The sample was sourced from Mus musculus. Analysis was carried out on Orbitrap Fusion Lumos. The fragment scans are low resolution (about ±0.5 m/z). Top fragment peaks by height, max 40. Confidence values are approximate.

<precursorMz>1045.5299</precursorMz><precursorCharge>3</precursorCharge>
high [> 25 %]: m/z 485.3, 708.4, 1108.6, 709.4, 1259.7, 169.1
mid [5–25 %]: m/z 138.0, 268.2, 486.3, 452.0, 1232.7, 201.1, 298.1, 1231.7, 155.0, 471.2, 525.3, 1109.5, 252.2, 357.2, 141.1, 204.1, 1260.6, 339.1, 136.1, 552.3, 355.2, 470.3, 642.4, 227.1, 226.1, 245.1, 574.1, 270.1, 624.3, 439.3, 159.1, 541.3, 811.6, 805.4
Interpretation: none found
Precursor neutral mass: 3133.568 Da